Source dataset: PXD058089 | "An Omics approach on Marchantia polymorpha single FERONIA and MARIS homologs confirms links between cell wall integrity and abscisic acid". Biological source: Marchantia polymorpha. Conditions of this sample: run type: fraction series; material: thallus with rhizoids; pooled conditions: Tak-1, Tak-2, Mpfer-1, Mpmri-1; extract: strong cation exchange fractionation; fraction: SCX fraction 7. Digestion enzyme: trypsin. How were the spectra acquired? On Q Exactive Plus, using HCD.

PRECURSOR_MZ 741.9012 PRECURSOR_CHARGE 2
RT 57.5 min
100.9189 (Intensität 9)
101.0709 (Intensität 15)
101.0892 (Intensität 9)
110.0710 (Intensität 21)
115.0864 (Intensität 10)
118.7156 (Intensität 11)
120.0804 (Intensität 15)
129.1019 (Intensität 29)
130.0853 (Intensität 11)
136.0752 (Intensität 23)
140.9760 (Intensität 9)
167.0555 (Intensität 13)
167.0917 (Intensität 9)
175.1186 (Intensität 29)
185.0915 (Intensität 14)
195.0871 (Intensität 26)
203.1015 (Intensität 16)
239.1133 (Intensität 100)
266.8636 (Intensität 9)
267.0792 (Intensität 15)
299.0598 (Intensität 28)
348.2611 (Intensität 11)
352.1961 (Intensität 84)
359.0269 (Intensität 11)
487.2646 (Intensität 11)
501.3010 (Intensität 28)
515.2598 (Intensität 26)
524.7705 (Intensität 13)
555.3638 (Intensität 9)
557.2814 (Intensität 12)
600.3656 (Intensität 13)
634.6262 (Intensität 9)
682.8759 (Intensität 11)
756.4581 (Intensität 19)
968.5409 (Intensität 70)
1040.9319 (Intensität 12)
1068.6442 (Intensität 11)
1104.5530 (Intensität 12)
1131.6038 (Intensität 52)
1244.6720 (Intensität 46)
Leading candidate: THLYPDGVVGPTVK
Reliability: probable
Also possible: none
Modifications: none | Chemical formula: C68H107N17O20 | Monoisotopic mass: 1481.7878 Da | Explained intensity: 60% | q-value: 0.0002 | Protein match: Isochorismatase-like domain-containing protein (AXG93_3457s1410, A0A176VZI1) | Species: Marchantia polymorpha | Observed mass: 1481.788 Da
Fragment matches:
110.0710	immonium H
129.1019	y1-18
130.0853	y1-17
136.0752	immonium Y
239.1133	b2
352.1961	b3
487.2646	a4
501.3010	y5
515.2598	b4
600.3656	y6
756.4581	y8
968.5409	y10
1131.6038	y11
1244.6720	y12